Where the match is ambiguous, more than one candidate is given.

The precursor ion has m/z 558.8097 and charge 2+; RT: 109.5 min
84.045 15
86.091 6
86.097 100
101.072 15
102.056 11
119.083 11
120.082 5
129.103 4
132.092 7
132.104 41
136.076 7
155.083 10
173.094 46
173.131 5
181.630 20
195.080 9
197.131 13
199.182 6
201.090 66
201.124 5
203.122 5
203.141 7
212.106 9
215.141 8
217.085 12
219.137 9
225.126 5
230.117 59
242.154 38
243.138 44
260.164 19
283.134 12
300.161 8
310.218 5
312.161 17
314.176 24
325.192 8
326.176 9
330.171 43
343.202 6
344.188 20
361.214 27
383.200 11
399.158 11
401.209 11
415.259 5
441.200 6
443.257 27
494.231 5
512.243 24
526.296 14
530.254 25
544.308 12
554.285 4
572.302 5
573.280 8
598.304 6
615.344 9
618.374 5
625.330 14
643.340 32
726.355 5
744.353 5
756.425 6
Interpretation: AEISELITQL
Est. probability: 99%
Alternatives: none
Mods: none
Elemental formula: C49H85N11O18
Share of listed intensity explained: 77%
Cleavages seen: 8 of 9
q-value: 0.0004
Precursor neutral mass: 1115.605 Da
Matched peaks: 84.045 (Imm-E-H2O) | 86.097 (Imm-L/I) | 101.072 (Imm-Q) | 102.056 (Imm-E) | 132.104 (y1) | 173.094 (a2) | 173.131 (internal-IS-CO) | 197.131 (internal-IT-H2O) | 201.090 (b2) | 201.124 (internal-IS) | 212.106 (internal-TQ-H2O) | 215.141 (internal-IT) | 217.085 (internal-SE) | 230.117 (internal-TQ) | 242.154 (y2-H2O) | 243.138 (y2-NH3) | 260.164 (y2) | 312.161 (internal-EIS-H2O) | 314.176 (b3) | 330.171 (internal-EIS) | 343.202 (y3-H2O) | 344.188 (y3-NH3) | 361.214 (y3) | 383.200 (b4-H2O) | 401.209 (b4) | 443.257 (internal-ISEL) | 512.243 (b5-H2O) | 530.254 (b5) | 615.344 (a6) | 625.330 (b6-H2O) | 643.340 (b6) | 756.425 (b7)

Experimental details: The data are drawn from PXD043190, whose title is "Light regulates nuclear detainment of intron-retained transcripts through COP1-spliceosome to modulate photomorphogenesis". Sample: Arabidopsis thaliana. Sample details: genotype: DCS2 overexpression (YFP tag); treatment: immunoprecipitation bait DCS2 (YFP tag). The protease here was trypsin. The spectra come from Orbitrap Fusion, and fragmentation was by HCD.